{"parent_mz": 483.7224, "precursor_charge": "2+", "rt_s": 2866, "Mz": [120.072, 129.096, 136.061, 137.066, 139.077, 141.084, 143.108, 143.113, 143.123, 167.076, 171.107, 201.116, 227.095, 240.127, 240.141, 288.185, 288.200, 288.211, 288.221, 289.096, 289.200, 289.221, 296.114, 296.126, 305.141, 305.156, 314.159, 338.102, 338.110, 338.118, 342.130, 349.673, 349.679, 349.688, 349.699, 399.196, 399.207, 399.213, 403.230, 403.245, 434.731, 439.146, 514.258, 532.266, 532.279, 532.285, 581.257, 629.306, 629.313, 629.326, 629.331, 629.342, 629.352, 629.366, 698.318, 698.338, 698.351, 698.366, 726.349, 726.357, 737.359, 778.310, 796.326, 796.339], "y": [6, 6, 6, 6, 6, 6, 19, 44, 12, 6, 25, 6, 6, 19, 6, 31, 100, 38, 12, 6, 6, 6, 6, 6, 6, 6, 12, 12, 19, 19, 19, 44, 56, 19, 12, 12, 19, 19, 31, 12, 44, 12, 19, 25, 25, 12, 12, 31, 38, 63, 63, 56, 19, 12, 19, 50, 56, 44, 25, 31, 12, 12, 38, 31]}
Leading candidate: AVS(+79.97)PEDLR
Confidence: 99%
Molecular formula: C37H64N11O17P
Precursor mass error: +8.6 ppm
Explained intensity: 35%
Cleavages seen: 5 of 7
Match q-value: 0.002
Observed mass: 965.430 Da
Order not fixed by the main ion series: A1-V2, L7-R8
Peak assignments:
y2	288.200
b3	338.110
int PED	342.130
y6-H3PO4^2	349.679
y7-H3PO4^2	399.213
y3	403.230
p-H3PO4^2	434.731
y4-H2O	514.258
y4	532.266
b6-H3PO4	581.257
y5	629.326
y6-H3PO4	698.351
y6-H2O	778.310
y6	796.326

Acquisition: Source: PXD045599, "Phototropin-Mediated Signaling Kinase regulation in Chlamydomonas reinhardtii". Organism of origin: Chlamydomonas reinhardtii. The protein sample was treated with trypsin for digestion. Recorded on TripleTOF 5600.